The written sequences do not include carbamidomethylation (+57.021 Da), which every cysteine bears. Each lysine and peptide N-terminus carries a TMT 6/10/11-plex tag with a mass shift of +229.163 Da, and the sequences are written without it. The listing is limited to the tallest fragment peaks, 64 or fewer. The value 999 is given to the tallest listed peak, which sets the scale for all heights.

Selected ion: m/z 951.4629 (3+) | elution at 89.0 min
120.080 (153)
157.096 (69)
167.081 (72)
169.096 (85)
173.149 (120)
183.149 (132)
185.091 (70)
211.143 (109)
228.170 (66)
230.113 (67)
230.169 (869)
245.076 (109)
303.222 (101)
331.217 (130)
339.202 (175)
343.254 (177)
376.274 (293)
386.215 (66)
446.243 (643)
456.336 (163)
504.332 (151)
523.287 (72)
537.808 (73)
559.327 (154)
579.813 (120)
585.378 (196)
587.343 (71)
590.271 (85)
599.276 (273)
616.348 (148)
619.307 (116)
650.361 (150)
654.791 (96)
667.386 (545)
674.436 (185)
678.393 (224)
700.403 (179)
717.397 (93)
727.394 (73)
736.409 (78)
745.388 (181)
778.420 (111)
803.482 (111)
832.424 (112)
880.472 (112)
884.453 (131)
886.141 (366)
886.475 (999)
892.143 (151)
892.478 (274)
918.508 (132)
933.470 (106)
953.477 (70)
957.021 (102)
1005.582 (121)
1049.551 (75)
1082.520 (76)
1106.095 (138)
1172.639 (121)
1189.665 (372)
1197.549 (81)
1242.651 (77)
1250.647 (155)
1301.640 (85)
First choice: TDLGESTAS[Phospho]LDS[Phospho]IVRDEGIQK
Confidence: 0.90
Competing matches: TDLGEST[Phospho]ASLDS[Phospho]IVRDEGIQK [0.05]
The doubt is over which residue is modified.
Theoretical neutral mass: 2851.3659 Da | Precursor mass error: +0.3 ppm | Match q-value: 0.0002 | Precursor neutral mass: 2851.367 Da | Order taken from the database: A8-I13, G18-I19
Peaks accounted for for the leading candidate: y1 376.274; y2 504.332; y4 674.436; y5 803.482; y6 918.508; y7++ 537.808; y8++ 587.343; b1 331.217; b2 446.243; b3 559.327; b4 616.348; b5 745.388; b6 832.424; b7 933.470; y10-H3PO4++ 678.393; b11-H3PO4 1301.640; a1 303.222; a5 717.397; tag ion 230.169

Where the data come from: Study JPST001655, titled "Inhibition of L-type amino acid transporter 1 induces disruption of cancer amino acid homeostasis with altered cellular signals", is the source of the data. Organism of origin: Homo sapiens. The sample: material: biliary tract cancer cells; strain: KKU-100; time: 15 min; extract: Fe(III)-IMAC phosphopeptide enrichment. The enzyme used for digestion was trypsin. Measurements were performed with Q Exactive as the instrument.